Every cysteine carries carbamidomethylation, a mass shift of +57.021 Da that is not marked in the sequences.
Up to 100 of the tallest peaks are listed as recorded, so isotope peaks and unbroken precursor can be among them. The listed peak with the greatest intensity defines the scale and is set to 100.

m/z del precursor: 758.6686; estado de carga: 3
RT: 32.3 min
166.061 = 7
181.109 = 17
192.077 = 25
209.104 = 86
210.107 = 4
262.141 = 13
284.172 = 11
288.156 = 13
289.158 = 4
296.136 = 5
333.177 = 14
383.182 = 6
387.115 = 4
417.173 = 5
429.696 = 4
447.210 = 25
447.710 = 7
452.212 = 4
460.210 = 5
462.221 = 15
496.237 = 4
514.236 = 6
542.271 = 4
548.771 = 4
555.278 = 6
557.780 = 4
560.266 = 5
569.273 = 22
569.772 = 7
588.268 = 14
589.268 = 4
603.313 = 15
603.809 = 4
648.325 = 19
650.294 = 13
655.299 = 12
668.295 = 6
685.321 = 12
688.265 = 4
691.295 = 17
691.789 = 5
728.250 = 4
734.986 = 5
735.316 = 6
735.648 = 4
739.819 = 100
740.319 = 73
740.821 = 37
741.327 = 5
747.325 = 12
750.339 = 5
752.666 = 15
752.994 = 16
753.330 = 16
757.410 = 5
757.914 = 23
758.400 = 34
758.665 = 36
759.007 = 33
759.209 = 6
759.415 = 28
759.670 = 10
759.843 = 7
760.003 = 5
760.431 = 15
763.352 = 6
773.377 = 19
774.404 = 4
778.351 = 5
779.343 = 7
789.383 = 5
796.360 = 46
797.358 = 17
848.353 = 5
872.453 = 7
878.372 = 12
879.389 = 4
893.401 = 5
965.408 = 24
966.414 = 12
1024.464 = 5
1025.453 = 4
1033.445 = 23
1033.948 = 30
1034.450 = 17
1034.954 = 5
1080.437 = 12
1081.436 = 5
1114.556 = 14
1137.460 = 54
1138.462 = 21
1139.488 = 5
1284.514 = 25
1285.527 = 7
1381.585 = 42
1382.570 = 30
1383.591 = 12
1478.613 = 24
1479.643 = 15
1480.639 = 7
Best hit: AHSEKDQPPFGDSDDSVEADK - 99%
Modified residues: none; Chemical formula: C94H140N26O40; Error: +5.3 ppm; Species: Homo sapiens; Order not shown by the fragments: E4-D6, S16-V17, D20-K21
Fragment annotation:
* 181.109 = a2+
* 209.104 = b2+
* 210.107 = b2+ iso1
* 262.141 = y2+
* 296.136 = b3+
* 333.177 = y3+
* 447.210 = b8++
* 447.710 = b8++ iso1
* 462.221 = y4+
* 560.266 = b10-H2O++
* 569.273 = b10++
* 569.772 = b10++ iso1
* 648.325 = y6+
* 650.294 = b6-H2O+
* 655.299 = b12++
* 668.295 = b6+
* 691.295 = y13++
* 734.986 = y20+++
* 735.316 = y20+++ iso1
* 735.648 = y20+++ iso2
* 739.819 = y14++
* 740.319 = y14++ iso1
* 740.821 = y14++ iso2
* 741.327 = y14++ iso3
* 747.325 = b14-H2O++
* 752.666 = prec-H2O+++
* 752.994 = prec-H2O+++ iso1
* 753.330 = prec-H2O+++ iso2
* 758.665 = prec+++
* 763.352 = y7+
* 778.351 = b7-H2O+
* 779.343 = b7-NH3+
* 796.360 = b7+
* 797.358 = b7+ iso1
* 848.353 = b16-H2O++
* 878.372 = y8+
* 893.401 = b8+
* 965.408 = y9+
* 966.414 = y9+ iso1
* 1033.445 = y19++
* 1033.948 = y19++ iso1
* 1034.450 = y19++ iso2
* 1034.954 = y19++ iso3
* 1080.437 = y10+
* 1081.436 = y10+ iso1
* 1137.460 = y11+
* 1138.462 = y11+ iso1
* 1284.514 = y12+
* 1285.527 = y12+ iso1
* 1381.585 = y13+
* 1478.613 = y14+

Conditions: Sampled organism(s): Homo sapiens. Sample details: treatment: SP1 motif DNA; method: label-free; digestion: trypsin and LysC. The sample was digested using trypsin. Ions fragmented via HCD.